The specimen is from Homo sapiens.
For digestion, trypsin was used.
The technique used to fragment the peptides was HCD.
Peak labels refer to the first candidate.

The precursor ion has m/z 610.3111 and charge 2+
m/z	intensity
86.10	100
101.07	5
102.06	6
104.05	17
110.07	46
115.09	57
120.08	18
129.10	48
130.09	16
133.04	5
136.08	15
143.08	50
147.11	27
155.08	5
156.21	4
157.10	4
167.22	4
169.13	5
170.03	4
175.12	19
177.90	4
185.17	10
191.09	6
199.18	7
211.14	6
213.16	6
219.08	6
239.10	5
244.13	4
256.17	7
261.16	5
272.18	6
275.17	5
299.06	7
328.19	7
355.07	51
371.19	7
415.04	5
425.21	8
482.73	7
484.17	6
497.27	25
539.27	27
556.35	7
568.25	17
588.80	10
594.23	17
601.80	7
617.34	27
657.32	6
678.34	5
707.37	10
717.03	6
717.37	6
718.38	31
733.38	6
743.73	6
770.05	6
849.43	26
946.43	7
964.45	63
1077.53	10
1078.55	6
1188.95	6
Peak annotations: immonium L/I (86.10); immonium Q (101.07); immonium E (102.06); immonium M (104.05); a1 (115.09); y1-H2O (129.10); y1-NH3 (130.09); b1 (143.08); y1 (147.11); b2 (256.17); y2 (275.17); b3 (371.19); y7^2 (425.21); y8^2 (482.73); y9^2 (539.27); precursor-NH3^2 (601.80); y5 (617.34); y6 (718.38); y7 (849.43); y8-H2O (946.43); y8 (964.45); y9 (1077.53)
Candidate: [Carbamyl]-VIDMTGREQK [very high, 99%]
Modifications: carbamylation on the N-terminus
Formula: C49H86N16O18S
Calculated monoisotopic mass: 1218.6027 Da
Mass error: +4.1 ppm
Explained intensity: 57%
Source protein: Tuftelin-interacting protein 11 (TFIP11, Q9UBB9)
Position in protein: 268-277
Organism: Homo sapiens
Neutral mass: 1218.608 Da